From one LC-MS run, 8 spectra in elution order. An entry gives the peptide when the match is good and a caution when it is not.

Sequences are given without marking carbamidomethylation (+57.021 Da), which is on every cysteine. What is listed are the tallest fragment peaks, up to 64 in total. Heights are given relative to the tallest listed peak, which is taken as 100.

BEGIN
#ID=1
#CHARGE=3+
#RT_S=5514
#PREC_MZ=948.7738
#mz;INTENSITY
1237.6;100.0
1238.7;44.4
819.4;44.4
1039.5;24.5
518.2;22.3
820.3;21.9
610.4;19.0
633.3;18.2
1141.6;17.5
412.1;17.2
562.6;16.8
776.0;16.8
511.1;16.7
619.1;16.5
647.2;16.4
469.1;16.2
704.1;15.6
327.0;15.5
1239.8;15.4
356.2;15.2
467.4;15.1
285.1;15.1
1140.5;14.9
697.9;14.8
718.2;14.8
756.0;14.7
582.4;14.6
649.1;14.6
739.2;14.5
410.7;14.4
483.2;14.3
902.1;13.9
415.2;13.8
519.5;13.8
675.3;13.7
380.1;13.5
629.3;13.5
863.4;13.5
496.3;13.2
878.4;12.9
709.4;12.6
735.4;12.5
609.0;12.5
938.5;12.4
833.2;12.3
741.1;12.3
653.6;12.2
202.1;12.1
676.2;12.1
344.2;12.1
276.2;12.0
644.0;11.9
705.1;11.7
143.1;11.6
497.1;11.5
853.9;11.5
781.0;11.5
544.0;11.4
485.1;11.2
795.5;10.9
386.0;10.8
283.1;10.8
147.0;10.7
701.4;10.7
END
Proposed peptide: LNSAAAAAAAAASPSNST(ph)PTGYTAEQQSR
Confidence: tentative
Also possible: LNSAAAAAAAAASPSNS(ph)TPTGYTAEQQSR, speculative; LNSAAAAAAAAASPS(ph)NSTPTGYTAEQQSR, speculative; LNSAAAAAAAAAS(ph)PSNSTPTGYTAEQQSR, speculative
Localization is not certain.
From protein: Inhibitory regulator protein IRA2 (IRA2, P19158); Taxon: Saccharomyces cerevisiae; Measured neutral mass: 2843.300 Da
Peak annotations (best match):
| m/z | ion |
|---|---|
| 518.2 | y4 |
| 647.2 | y5 |
| 718.2 | y6 |
| 819.4 | y7 |
| 1039.5 | y9 |
| 1140.5 | y10 |
| 1237.6 | y11 |
| 853.9 | y15^2+ |
| 386.0 | b4 |
| 629.3 | y5-H2O |
| 820.3 | y7 isotope |
| 1238.7 | y11 isotope |

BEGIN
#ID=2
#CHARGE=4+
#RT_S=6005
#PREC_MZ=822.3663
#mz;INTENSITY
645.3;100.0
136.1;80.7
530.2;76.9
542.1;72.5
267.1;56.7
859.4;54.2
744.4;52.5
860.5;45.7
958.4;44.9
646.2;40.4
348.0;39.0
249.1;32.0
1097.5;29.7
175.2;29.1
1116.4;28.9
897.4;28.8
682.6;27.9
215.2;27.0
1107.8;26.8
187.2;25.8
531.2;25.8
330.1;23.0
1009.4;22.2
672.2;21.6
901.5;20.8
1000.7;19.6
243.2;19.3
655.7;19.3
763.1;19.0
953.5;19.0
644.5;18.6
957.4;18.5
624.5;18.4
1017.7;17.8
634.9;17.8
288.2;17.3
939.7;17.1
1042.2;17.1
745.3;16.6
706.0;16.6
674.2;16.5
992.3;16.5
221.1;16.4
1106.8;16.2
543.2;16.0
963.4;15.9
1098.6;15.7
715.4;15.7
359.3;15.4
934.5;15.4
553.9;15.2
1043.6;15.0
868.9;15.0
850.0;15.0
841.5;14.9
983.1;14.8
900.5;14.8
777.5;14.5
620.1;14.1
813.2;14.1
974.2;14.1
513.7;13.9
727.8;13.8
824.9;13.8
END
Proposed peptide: EHPFDCNGPTQIYRS(ph)ESTEVDVDGNAIR
Confidence: speculative
Also possible: EHPFDCNGPTQIYRSES(ph)TEVDVDGNAIR, speculative; EHPFDCNGPTQIYRSEST(ph)EVDVDGNAIR, speculative
Localization is not certain.
From protein: Low specificity L-threonine aldolase (GLY1, P37303); Taxon: Saccharomyces cerevisiae; Measured neutral mass: 3285.436 Da
Peak annotations (best match):
| m/z | ion |
|---|---|
| 175.2 | y1 |
| 288.2 | y2 |
| 359.3 | y3 |
| 530.2 | y5 |
| 645.3 | y6 |
| 744.4 | y7 |
| 859.4 | y8 |
| 958.4 | y9 |
| 267.1 | b2 |
| 953.5 | y17-H3PO4^2+ |
| 1017.7 | y18-H3PO4^2+ |
| 249.1 | b2-H2O |
| 957.4 | b8 or b16-H3PO4^2+ |
| 136.1 | immonium Y |
| 531.2 | y5 isotope |
| 646.2 | y6 isotope |
| 745.3 | y7 isotope |

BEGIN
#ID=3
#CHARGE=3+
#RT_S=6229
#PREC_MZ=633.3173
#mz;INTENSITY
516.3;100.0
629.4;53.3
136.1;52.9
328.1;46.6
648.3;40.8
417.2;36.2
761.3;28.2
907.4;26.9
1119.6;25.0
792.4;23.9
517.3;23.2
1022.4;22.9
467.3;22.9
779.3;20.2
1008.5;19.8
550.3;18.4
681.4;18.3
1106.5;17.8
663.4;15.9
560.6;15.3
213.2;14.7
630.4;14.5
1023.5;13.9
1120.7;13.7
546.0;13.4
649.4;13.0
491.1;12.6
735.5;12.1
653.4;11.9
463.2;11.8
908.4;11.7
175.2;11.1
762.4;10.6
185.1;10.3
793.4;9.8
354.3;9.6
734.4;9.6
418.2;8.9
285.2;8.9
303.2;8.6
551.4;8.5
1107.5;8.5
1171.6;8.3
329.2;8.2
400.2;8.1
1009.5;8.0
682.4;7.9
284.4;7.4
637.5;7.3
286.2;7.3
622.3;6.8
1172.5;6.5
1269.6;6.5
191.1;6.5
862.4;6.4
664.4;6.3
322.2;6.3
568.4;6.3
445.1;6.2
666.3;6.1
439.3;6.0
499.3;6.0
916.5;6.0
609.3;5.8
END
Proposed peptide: RQS(ph)ITLPDDYIVNQR
Confidence: firm
Chemical formula: C78H129N24O29P; Mass error: +10.8 ppm; Matched intensity: 73%; From protein: NAP1-binding protein 2 (NBP2, Q12163); Taxon: Saccharomyces cerevisiae; Measured neutral mass: 1896.930 Da
Peak annotations:
| m/z | ion |
|---|---|
| 175.2 | y1 |
| 303.2 | y2 |
| 417.2 | y3 |
| 516.3 | y4 |
| 629.4 | y5 |
| 792.4 | y6 |
| 907.4 | y7 |
| 1022.4 | y8 |
| 1119.6 | y9 |
| 560.6 | y9^2+ |
| 666.3 | b5 |
| 779.3 | b6 |
| 1106.5 | b9 |
| 1269.6 | b10 |
| 400.2 | y3-NH3 |
| 499.3 | y4-NH3 |
| 445.1 | y7-H2O^2+ |
| 354.3 | b3-H3PO4 |
| 467.3 | b4-H3PO4 |
| 568.4 | b5-H3PO4 |
| 648.3 | b5-H2O |
| 681.4 | b6-H3PO4 |
| 761.3 | b6-H2O |
| 1008.5 | b9-H3PO4 |
| 1171.6 | b10-H3PO4 |
| 285.2 | b2 or y2-H2O |
| 136.1 | immonium Y |
| 418.2 | y3 isotope |
| 517.3 | y4 isotope |
| 630.4 | y5 isotope |
| 649.4 | b5-H2O isotope |
| 682.4 | b6-H3PO4 isotope |
| 793.4 | y6 isotope |
| 908.4 | y7 isotope |
| 1009.5 | b9-H3PO4 isotope |
| 1023.5 | y8 isotope |
| 1107.5 | b9 isotope |
| 1120.7 | y9 isotope |
| 1172.5 | b10-H3PO4 isotope |

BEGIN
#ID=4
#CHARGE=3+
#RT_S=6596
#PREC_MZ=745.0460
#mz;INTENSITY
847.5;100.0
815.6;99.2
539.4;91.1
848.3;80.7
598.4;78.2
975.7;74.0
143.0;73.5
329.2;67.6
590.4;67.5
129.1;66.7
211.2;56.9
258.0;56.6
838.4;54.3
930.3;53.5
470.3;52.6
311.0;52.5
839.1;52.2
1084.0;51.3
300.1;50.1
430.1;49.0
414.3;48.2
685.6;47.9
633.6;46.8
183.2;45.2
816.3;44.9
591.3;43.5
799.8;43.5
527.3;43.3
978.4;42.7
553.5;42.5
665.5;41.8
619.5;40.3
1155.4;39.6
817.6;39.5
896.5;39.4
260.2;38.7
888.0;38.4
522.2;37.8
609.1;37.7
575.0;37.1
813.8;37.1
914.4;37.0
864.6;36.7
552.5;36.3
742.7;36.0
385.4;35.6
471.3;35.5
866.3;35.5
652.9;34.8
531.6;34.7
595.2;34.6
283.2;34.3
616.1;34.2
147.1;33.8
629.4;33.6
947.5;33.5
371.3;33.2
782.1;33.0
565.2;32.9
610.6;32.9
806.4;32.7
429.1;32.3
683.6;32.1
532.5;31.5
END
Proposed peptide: AAADLPPSM(ox)IQMEPKS(ph)PILK
Confidence: tentative
Also possible: AAADLPPS(ph)MIQM(ox)EPKSPILK, speculative; AAADLPPS(ph)M(ox)IQMEPKSPILK, speculative
Localization is not certain.
From protein: Serine/threonine-protein phosphatase PP-Z1 (PPZ1, P26570); Taxon: Saccharomyces cerevisiae; Measured neutral mass: 2232.116 Da
Peak annotations (best match):
| m/z | ion |
|---|---|
| 147.1 | y1 |
| 260.2 | y2 |
| 470.3 | y4 |
| 799.8 | y13^2+ |
| 896.5 | y15^2+ |
| 143.0 | b2 |
| 329.2 | b4 |
| 539.4 | y5-H3PO4 or b6 |

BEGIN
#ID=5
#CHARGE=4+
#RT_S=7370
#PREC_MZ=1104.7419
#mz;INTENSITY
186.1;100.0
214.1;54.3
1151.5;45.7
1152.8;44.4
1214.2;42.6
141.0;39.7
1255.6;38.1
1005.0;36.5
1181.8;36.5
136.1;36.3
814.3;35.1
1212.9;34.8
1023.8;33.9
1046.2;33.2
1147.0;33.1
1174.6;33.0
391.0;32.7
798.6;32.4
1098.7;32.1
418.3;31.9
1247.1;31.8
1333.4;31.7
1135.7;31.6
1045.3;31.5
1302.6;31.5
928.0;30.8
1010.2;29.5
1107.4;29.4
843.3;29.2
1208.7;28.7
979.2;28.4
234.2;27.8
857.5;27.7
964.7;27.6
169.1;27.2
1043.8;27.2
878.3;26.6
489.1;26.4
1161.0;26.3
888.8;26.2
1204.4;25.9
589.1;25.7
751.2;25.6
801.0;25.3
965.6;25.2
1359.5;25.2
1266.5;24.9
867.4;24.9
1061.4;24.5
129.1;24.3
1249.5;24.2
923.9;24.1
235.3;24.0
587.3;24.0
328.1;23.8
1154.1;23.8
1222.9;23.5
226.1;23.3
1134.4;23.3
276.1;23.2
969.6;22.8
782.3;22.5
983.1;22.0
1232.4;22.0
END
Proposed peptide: NVNDGNS(ph)LDFQYTNQFNEESEASRLLTPQT(ph)SSNHALSK
Confidence: speculative
Also possible: NVNDGNS(ph)LDFQYTNQFNEESEASRLLTPQTSS(ph)NHALSK, speculative; NVNDGNS(ph)LDFQYTNQFNEESEASRLLTPQTS(ph)SNHALSK, speculative; NVNDGNSLDFQYT(ph)NQFNEESEASRLLTPQT(ph)SSNHALSK, speculative
Localization is not certain.
Measured neutral mass: 4414.938 Da
Peak annotations (best match):
| m/z | ion |
|---|---|
| 234.2 | y2 |
| 418.3 | y4 |
| 843.3 | y8 |
| 1152.8 | y10 |
| 1249.5 | y11 |
| 1212.9 | y31^3+ |
| 214.1 | b2 |
| 328.1 | b3 |
| 969.6 | b16^2+ |
| 129.1 | y1-H2O |
| 1151.5 | y11-H3PO4 |
| 1005.0 | y19-H3PO4^2+ |
| 1266.5 | b11-H2O |
| 186.1 | a2 |
| 1134.4 | y21-H3PO4^2+ or y10-H2O |
| 136.1 | immonium Y |

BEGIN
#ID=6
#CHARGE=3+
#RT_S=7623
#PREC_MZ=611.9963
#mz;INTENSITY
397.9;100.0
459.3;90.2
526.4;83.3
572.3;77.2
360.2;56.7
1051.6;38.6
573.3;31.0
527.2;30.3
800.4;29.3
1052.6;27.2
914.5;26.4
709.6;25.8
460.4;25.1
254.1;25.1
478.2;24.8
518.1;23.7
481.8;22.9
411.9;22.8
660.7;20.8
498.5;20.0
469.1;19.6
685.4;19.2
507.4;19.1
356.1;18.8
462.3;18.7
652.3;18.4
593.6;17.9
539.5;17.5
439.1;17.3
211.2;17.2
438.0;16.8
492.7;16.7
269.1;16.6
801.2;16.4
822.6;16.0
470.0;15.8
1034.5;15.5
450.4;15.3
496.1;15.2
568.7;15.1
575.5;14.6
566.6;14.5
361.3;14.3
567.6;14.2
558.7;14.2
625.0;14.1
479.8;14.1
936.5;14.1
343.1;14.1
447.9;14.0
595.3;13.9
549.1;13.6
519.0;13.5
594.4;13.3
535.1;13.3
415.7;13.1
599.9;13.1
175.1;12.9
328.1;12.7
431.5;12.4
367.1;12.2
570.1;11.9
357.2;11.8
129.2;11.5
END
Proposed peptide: RPSSVLS(ph)LNDLLVGQR
Confidence: good
Chemical formula: C75H133N24O27P; Mass error: +8.8 ppm; Matched intensity: 45%; From protein: Regulatory protein MIG1 (MIG1, P27705); Taxon: Saccharomyces cerevisiae; Measured neutral mass: 1832.967 Da
Peak annotations:
| m/z | ion |
|---|---|
| 175.1 | y1 |
| 360.2 | y3 |
| 459.3 | y4 |
| 572.3 | y5 |
| 685.4 | y6 |
| 800.4 | y7 |
| 914.5 | y8 |
| 254.1 | b2 |
| 1034.5 | b9 |
| 575.5 | b10^2+ |
| 411.9 | b8-H3PO4^2+ |
| 936.5 | b9-H3PO4 |
| 1051.6 | b10-H3PO4 |
| 526.4 | b10-H3PO4^2+ |
| 343.1 | y3-NH3 or y6^2+ |
| 361.3 | y3 isotope |
| 460.4 | y4 isotope |
| 573.3 | y5 isotope |
| 801.2 | y7 isotope |
| 1052.6 | b10-H3PO4 isotope |

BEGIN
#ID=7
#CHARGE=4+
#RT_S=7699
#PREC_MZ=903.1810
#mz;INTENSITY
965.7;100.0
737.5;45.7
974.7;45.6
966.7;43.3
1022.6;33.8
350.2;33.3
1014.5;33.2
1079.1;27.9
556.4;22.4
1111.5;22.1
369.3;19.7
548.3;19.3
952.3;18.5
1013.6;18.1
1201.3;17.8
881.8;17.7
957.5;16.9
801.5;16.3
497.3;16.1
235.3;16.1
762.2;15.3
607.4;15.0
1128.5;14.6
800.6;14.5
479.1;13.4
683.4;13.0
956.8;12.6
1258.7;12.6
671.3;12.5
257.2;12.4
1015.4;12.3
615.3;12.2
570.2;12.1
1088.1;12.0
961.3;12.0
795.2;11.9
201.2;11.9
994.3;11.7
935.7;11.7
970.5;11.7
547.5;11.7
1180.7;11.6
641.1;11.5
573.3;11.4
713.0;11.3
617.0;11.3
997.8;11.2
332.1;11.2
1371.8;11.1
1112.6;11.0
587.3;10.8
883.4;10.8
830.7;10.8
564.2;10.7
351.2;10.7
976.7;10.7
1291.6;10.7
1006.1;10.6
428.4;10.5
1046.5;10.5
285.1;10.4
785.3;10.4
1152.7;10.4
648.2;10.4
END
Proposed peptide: LVHFPDSSNNFLIPAPRGSS(ph)DS(ph)FNLPHQISR
Confidence: tentative
Also possible: LVHFPDSSNNFLIPAPRGS(ph)SDS(ph)FNLPHQISR, tentative; LVHFPDSSNNFLIPAPRGS(ph)S(ph)DSFNLPHQISR, speculative
Localization is not certain.
From protein: Protein JSN1 (JSN1, P47135); Taxon: Saccharomyces cerevisiae; Measured neutral mass: 3608.695 Da
Peak annotations (best match):
| m/z | ion |
|---|---|
| 737.5 | y6 |
| 369.3 | y6^2+ |
| 350.2 | b3 |
| 497.3 | b4 |
| 883.4 | b8 |
| 1258.7 | b11 |
| 1180.7 | y10-H3PO4 |
| 970.5 | y16-H2O^2+ |
| 332.1 | b3-H2O |
| 556.4 | b10^2+ or y9^2+ |
| 1014.5 | y18-H3PO4^2+ or y17^2+ |
| 1111.5 | b10 or y9 |
| 1201.3 | b22-H3PO4^2+ or y21-H3PO4^2+ |
| 1371.8 | b12 or b24-H2O^2+ |
| 351.2 | b3 isotope |

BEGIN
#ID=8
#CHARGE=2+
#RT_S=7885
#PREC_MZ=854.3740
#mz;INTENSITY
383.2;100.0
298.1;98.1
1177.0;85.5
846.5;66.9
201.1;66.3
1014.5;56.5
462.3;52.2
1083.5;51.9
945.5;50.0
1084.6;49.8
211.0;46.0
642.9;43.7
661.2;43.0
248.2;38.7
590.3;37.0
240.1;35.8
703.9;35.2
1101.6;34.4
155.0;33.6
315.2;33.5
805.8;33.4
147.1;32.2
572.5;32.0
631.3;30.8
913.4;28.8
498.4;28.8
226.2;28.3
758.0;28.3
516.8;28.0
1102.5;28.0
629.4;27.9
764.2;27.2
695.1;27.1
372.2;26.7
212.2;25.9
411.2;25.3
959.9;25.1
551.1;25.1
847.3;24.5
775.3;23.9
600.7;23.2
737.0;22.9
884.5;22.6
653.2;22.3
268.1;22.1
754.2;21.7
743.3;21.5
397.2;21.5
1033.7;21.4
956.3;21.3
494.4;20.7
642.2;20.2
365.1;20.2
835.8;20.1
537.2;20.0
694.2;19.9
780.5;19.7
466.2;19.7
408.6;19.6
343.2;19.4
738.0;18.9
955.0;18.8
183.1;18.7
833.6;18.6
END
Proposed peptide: DLS(ph)LS(ph)SVANAQDVTK
Confidence: good
Also possible: DLS(ph)LSS(ph)VANAQDVTK, speculative
Localization is not certain.
Chemical formula: C64H112N18O32P2; Mass error: +9.9 ppm; Matched intensity: 33%; From protein: Flavin carrier protein 1 (FLC1, Q08967); Taxon: Saccharomyces cerevisiae; Measured neutral mass: 1706.733 Da
Peak annotations (best match):
| m/z | ion |
|---|---|
| 147.1 | y1 |
| 248.2 | y2 |
| 462.3 | y4 |
| 590.3 | y5 |
| 661.2 | y6 |
| 775.3 | y7 |
| 846.5 | y8 |
| 945.5 | y9 |
| 516.8 | y10^2+ |
| 1101.6 | y11-H3PO4 |
| 211.0 | b2-H2O |
| 298.1 | b3-H3PO4 |
| 411.2 | b4-H3PO4 |
| 201.1 | a2 |
| 805.8 | prec-H3PO4^2+ |
| 1102.5 | y11-H3PO4 isotope |

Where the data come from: The specimen is from Saccharomyces cerevisiae. The study examines how the TORC1 regulators Ait1, Gcn2 and SEAC/GATOR tune TORC1 signalling in budding yeast as cells shift from glutamine to proline medium and then to complete nitrogen starvation. Phosphoproteomics, with total protein measured from the enrichment flow-through, is compared across mutant strains and nitrogen conditions. Digestion: trypsin. Tandem mass spectra were obtained on Orbitrap Fusion Lumos. Fragments were measured at unit resolution, so match them within 0.5 m/z.